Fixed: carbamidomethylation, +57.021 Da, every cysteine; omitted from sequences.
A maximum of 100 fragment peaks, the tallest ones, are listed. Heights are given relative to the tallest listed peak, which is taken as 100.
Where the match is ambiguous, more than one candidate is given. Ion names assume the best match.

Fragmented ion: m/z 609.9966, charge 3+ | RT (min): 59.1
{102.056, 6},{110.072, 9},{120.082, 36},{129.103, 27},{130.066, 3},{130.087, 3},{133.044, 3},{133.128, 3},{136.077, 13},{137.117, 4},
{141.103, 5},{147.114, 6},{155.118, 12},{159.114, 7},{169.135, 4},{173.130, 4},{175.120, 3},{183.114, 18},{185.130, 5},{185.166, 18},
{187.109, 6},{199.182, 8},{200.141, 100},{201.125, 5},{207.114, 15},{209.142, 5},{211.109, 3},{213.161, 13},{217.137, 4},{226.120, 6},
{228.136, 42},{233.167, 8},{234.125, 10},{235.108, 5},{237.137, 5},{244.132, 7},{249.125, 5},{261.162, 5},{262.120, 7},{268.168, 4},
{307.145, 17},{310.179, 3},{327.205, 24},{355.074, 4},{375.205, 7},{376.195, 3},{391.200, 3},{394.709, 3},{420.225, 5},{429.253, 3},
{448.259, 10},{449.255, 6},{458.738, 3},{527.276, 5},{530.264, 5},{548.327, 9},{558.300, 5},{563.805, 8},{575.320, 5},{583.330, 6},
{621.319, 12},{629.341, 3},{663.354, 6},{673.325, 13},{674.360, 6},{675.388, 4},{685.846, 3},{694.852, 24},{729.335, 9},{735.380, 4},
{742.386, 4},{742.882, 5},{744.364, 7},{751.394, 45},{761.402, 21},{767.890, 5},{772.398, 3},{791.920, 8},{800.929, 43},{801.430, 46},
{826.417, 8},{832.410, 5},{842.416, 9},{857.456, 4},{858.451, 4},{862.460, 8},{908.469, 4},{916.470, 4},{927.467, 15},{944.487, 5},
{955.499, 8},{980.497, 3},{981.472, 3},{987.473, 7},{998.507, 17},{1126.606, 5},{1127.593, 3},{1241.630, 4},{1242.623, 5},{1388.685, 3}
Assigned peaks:
- y1, 147.114
- y2, 307.145
- y3, 420.225
- y4, 548.327
- y5, 663.354
- y6, 826.417
- y7, 927.467
- y8, 998.507
- y9, 1126.606
- y9++, 563.805
- y10, 1241.630
- y10++, 621.319
- y11, 1388.685
- y11++, 694.852
- y12++, 751.394
- y13++, 800.929
- b2, 228.136
- b3, 327.205
- y1-H2O, 129.103
- y1-NH3, 130.087
- y8-H2O, 980.497
- y8-NH3, 981.472
- y11-H2O++, 685.846
- y12-H2O++, 742.386
- y12-NH3++, 742.882
- y13-H2O++, 791.920
- b2-NH3, 211.109
- b3-NH3, 310.179
- a2, 200.141
- int(LV-CO), 185.166
- int(LV), 213.161
- int(LF-CO), 233.167
- int(DK), 244.132
- int(LF), 261.162
- int(FDK), 391.200
- imm. F, 120.082
- imm. C(cam), 133.044
- imm. Y, 136.077
- y13++ isotope, 801.430
- y10 isotope, 1242.623
Candidate sequences:
#1 NLVLFDKATYDKLCK	confident
Formula: C83H134N20O24S; Error: +4.3 ppm; Bond coverage: 13 of 14; Protein's organism: Homo sapiens; Neutral mass: 1826.968 Da

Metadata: The sample was sourced from Homo sapiens. Experimental condition: extract: whole proteome; method: triplex SILAC (light/medium/heavy), basic reversed-phase fractionation, Q Exactive; silac mix: light DMSO, medium lenalidomide 1 uM, heavy lenalidomide 10 uM; fraction: 19. The spectra were recorded with HCD fragmentation.